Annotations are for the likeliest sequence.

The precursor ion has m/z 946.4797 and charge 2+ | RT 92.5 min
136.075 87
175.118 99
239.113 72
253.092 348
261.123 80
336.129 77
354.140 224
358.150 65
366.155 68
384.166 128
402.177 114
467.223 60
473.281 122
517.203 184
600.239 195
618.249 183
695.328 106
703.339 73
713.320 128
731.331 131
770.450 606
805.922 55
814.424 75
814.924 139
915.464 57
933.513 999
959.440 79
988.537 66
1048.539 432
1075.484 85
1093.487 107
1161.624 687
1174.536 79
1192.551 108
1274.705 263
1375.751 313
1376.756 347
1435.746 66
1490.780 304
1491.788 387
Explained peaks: 175.118 y1, 473.281 y4, 770.450 y7, 933.513 y8, 1048.539 y9, 1161.624 y10, 1274.705 y11, 1375.751 y12, 1490.780 y13, 814.424 y14(2+), 402.177 b3, 517.203 b4, 618.249 b5, 731.331 b6, 959.440 b8, 384.166 b3-18, 600.239 b5-18, 713.320 b6-18, 703.339 a6, 239.113 internal-TH, 253.092 internal-HD, 261.123 internal-YP, 336.129 internal-THD-18, 354.140 internal-THD, 467.223 internal-HDTI, 136.075 imm Y, 814.924 y14(2+) isotope, 1376.756 y12 isotope, 1491.788 y13 isotope
Best candidate: YTHDTILDYPSIGQIR (prob. 0.99)
Theoretical neutral mass: 1890.9476 Da; Neutral mass: 1890.945 Da; Residues whose order the peaks leave open: Y1-T2, P10-I12, G13-I15

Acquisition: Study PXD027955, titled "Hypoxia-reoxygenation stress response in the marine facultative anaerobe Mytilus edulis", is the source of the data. The analysed material came from Mytilus edulis. Recorded for this sample: material: digestive gland mitochondria; extract: phosphoprotein enrichment; treatment: hypoxia-reoxygenation (10 min anoxia, 15 min reoxygenation). Digestion of the proteins employed trypsin. Spectra from Q Exactive.